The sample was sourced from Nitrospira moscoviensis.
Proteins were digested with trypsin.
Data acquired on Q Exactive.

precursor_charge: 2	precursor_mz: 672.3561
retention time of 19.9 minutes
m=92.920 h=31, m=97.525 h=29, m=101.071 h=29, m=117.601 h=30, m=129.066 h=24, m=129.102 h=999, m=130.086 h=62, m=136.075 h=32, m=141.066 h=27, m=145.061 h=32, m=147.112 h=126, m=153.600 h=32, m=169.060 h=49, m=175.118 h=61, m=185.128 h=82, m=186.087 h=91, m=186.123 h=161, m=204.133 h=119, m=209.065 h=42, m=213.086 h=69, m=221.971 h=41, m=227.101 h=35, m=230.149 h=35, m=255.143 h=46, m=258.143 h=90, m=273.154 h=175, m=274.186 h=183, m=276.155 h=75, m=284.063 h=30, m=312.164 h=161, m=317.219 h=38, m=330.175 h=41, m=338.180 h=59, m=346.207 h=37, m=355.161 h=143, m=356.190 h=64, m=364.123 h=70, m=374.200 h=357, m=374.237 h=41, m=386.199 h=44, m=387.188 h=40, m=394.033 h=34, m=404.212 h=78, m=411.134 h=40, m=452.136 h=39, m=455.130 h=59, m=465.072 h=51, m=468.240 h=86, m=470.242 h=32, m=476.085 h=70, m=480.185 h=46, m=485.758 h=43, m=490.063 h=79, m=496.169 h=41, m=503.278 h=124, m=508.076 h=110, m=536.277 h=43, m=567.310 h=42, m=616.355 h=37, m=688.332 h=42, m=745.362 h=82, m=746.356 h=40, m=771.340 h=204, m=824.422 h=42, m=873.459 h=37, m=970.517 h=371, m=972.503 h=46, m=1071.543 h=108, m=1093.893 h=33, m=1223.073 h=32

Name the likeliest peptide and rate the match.
SGKTPEQIVQEK [0.99]

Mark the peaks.
* 101.071 = immonium Q
* 129.102 = y1-H2O
* 130.086 = y1-NH3
* 145.061 = b2
* 147.112 = y1
* 255.143 = b3-H2O
* 258.143 = y2-H2O
* 273.154 = b3
* 276.155 = y2
* 346.207 = a4
* 355.161 = internal PEQ
* 356.190 = b4-H2O
* 374.200 = b4
* 386.199 = y3-H2O
* 387.188 = y3-NH3
* 404.212 = y3
* 468.240 = internal PEQI
* 485.758 = y8(2+)
* 503.278 = y4
* 536.277 = y9(2+)
* 567.310 = internal PEQIV
* 616.355 = y5
* 824.422 = b8-NH3
* 873.459 = y7
* 970.517 = y8
* 1071.543 = y9